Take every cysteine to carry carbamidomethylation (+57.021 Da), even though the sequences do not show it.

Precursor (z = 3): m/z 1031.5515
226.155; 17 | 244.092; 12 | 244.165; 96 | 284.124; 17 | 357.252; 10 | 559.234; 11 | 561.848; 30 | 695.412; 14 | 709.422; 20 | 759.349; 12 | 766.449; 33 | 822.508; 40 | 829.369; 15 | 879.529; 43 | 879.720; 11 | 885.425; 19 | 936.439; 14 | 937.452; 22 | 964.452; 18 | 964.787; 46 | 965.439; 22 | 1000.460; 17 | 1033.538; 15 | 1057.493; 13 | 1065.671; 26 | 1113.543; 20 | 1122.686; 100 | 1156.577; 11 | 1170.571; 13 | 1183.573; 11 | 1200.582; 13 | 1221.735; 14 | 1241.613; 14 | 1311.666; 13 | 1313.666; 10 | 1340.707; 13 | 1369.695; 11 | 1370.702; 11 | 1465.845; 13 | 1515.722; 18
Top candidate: no confident match
Measured neutral mass: 3091.633 Da

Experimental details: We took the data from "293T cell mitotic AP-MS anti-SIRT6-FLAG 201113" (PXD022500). Species of origin: Homo sapiens. The study asks how SIRT6 and the anaphase-promoting complex (APC/C) regulate each other during mitosis. HEK293T cells stably expressing FLAG-tagged SIRT6 or an empty vector were arrested in mitosis with paclitaxel, and anti-FLAG immunoprecipitates were analysed by affinity purification mass spectrometry to find SIRT6 interaction partners. Recorded for this sample: strain: HEK293T; material: cells; treatment: paclitaxel (mitotic arrest); time: mitosis; medium: DMEM with 10% fetal bovine serum; extract: anti-FLAG immunoprecipitation, in-gel digest. The digestion used trypsin. Note that the data were acquired on Q Exactive HF with HCD fragmentation.